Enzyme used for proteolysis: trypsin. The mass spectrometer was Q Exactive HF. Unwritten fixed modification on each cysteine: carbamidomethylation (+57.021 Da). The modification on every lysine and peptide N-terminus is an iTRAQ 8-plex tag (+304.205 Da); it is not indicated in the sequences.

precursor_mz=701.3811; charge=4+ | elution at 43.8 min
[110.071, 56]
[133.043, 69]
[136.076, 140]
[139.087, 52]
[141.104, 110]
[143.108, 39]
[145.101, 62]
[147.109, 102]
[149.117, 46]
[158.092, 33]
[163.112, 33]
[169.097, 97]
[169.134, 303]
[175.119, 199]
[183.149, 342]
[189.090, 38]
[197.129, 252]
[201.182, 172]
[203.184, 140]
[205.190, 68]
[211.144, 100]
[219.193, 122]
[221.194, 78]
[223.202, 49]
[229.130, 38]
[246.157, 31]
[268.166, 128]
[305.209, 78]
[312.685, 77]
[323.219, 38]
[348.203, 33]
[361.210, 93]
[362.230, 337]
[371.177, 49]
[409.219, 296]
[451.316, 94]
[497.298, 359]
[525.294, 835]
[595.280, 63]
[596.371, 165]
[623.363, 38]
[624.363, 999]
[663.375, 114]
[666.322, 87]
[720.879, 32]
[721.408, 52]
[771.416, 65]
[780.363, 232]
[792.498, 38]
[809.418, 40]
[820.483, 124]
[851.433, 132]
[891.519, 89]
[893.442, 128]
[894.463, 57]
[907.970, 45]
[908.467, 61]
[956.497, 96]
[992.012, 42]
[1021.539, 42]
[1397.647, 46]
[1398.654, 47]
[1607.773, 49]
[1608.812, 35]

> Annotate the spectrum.
175.119,y1+
246.157,y2+
409.219,y3+
595.280,y5+
666.322,y6+
780.363,y7+
893.442,y8+
663.375,y9++
720.879,y10++
771.416,y11++
851.433,y12++
907.970,y13++
956.497,y14++
992.012,y15++
362.230,b1+
525.294,b2+
624.363,b3+
721.408,b4+
820.483,b5+
891.519,b6+
158.092,y1-NH3+
229.130,y2-NH3+
497.298,a2+
596.371,a3+
169.097,internal-AP
169.134,internal-VP-CO
183.149,internal-PI-CO
197.129,internal-VP
211.144,internal-PI
268.166,internal-PVA
133.043,imm(C(cam))
136.076,imm(Y)
305.209,intact tag
908.467,y13++ iso1

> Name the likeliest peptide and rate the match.
GYVPVAPICTDKINAADYAR (high, 99%)

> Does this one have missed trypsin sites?
1, on the C-terminal side of K12.

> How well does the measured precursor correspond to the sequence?
A theoretical m/z of 701.3822 puts the error at -1.5 ppm.